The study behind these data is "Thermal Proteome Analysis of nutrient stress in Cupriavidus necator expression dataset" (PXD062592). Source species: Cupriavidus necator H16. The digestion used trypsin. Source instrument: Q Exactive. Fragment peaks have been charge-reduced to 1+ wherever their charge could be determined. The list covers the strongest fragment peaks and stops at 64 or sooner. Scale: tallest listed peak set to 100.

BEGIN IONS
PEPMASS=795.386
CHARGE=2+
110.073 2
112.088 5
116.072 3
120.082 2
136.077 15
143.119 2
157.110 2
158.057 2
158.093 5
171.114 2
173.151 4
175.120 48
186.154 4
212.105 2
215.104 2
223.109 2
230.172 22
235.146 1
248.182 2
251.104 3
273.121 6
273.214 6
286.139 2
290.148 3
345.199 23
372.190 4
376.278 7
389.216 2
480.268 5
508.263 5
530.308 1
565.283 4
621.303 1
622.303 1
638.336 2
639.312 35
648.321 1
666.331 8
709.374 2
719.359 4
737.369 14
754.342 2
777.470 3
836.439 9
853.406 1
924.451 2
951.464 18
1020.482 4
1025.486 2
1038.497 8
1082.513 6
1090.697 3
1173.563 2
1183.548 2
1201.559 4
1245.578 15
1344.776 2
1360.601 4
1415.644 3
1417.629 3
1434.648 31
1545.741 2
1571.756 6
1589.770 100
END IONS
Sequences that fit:
- (tmt)-DYGTAVDSYVDR - 0.99
Explained intensity: 82%
Cleavages seen: 11 of 11
Taxon: Cupriavidus necator
Fragment annotation:
175.120 → y1
290.148 → y2
389.216 → y3
639.312 → y5
754.342 → y6
853.406 → y7
924.451 → y8
1025.486 → y9
1082.513 → y10
1245.578 → y11
345.199 → b1
508.263 → b2
565.283 → b3
666.331 → b4
737.369 → b5
836.439 → b6
951.464 → b7
1038.497 → b8
1201.559 → b9
1415.644 → b11
157.110 → y1-H2O
158.093 → y1-NH3
273.121 → y2-NH3
372.190 → y3-NH3
621.303 → y5-H2O
648.321 → b4-H2O
719.359 → b5-H2O
1020.482 → b8-H2O
1183.548 → b9-H2O
480.268 → a2
638.336 → a4
709.374 → a5
1173.563 → a9
1589.770 → precursor
143.119 → internal AV-CO
171.114 → internal AV
215.104 → internal VD
223.109 → internal SY-CO
251.104 → internal SY
286.139 → internal AVD
112.088 → imm. R-NH3
136.077 → imm. Y
230.172 → tag ion